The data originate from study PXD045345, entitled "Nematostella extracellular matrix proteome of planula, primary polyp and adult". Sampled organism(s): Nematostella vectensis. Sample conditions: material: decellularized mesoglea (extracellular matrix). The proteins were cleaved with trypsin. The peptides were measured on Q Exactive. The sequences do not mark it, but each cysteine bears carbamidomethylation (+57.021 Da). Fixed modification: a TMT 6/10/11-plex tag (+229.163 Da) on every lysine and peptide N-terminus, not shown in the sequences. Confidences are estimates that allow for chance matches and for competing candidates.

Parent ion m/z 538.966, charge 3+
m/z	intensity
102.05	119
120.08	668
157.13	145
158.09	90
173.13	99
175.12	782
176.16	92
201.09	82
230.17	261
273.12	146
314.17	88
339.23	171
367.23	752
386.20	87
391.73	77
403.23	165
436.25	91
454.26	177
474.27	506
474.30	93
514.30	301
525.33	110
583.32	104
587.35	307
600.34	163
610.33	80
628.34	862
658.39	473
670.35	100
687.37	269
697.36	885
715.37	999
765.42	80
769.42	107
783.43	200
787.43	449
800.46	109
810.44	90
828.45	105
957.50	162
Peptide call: HFNSLEALALDR, secure
Mods: only the fixed ones
Chemical formula: C69[13C]4H116N19[15N]O21
Theoretical neutral mass: 1613.8728 Da
Share of listed intensity explained: 87%
Source protein: DNA helicase (NEMVEDRAFT_v1g238226, A7RH48)
Organism: Nematostella vectensis
Neutral mass: 1613.876 Da
Interpreted peaks:
102.05 imm E
120.08 imm F
158.09 y1-NH3
175.12 y1
201.09 EA internal
230.17 tag ion
273.12 y2-NH3
314.17 LEA internal
339.23 a1
367.23 b1
386.20 y3-NH3
403.23 y3
474.27 y4
514.30 b2
587.35 y5
600.34 a3
610.33 b3-H2O
628.34 b3
658.39 y6
687.37 a4
697.36 b4-H2O
715.37 b4
769.42 y7-H2O
787.43 y7
800.46 a5
810.44 b5-H2O
828.45 b5
957.50 b6